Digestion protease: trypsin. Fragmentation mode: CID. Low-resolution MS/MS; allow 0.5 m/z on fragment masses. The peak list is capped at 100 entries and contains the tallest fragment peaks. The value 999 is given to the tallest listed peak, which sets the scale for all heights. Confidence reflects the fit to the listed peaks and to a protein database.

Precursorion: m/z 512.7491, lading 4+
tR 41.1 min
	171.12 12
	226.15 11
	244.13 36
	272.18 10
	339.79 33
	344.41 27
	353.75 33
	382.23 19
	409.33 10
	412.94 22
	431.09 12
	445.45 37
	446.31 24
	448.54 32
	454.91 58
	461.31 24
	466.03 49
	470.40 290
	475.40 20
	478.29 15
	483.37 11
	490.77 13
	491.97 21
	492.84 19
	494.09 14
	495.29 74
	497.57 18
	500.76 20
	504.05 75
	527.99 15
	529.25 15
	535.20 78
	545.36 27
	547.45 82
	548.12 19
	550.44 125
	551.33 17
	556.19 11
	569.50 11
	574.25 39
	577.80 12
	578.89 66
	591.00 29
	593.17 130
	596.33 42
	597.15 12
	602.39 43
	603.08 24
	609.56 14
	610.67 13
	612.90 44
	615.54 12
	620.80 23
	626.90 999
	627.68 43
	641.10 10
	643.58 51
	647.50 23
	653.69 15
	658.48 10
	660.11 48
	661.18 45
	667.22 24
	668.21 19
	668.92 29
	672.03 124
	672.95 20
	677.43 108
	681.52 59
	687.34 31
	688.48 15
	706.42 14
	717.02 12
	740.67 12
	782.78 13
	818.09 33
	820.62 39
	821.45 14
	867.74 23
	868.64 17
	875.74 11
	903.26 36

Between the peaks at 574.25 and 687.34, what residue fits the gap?
The spacing of 113.09 matches leucine or isoleucine (L/I), whose residue mass is 113.08.

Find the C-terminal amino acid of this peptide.
Lysine, K.

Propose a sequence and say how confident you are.
AVTHC[Carbamidomethyl]HGWGFAHLQMAPK, 99%

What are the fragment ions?
y(14)³⁺ at 547.45, y(10)²⁺ at 550.44, y(5) at 574.25, y(15)³⁺ at 593.17, b(11)²⁺ at 612.90, y(16)³⁺ at 626.90, y(11)²⁺ at 643.58, y(12)²⁺ at 672.03, b(12)²⁺ at 681.52, y(6) at 687.34, y(6) M+1 at 688.48, y(14)²⁺ at 820.62

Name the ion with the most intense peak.
For m/z 626.90, the assignment is y(16)³⁺: the last 16 residues (THCHGWGFAHLQMAPK), charge 3+.

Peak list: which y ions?
y5, y6, y10, y11, y12, y14, y15 and y16.